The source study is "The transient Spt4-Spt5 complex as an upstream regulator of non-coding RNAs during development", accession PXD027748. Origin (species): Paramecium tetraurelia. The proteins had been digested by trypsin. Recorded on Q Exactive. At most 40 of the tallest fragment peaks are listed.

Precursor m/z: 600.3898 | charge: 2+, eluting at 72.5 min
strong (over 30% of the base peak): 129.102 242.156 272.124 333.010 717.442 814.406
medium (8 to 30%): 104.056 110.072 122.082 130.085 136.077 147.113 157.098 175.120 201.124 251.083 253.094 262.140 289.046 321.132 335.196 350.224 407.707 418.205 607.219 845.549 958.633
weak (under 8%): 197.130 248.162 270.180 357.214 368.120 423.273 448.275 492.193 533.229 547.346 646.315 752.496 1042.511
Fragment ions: y1 = 147.11 | y2 = 248.16 | y3 = 335.20 | y4 = 448.28 | y5 = 547.35 | y7 = 717.44 | y8 = 845.55 | y8(2+) = 423.27 | y9 = 958.63 | b8 = 752.50 | y1-H2O = 129.10 | y1-NH3 = 130.09 | y7-H2O(2+) = 350.22 | int. GIV = 270.18
Shortlist:
1. GAILKGIVISTK: 99%
Chemical formula: C55H102N14O15; Theoretical neutral mass: 1198.7649 Da; Precursor mass error: +0.1 ppm; Share of listed intensity explained: 36%; Bond coverage: 8 of 11; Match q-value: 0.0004
Probably mixed in: GVDIPALDQDR (2+, m/z 599.81): b2 = 157.10 | y1 = 175.12 | b3 = 272.12 | y3 = 418.21 | y4 = 533.23 | y5 = 646.32 | y7 = 814.41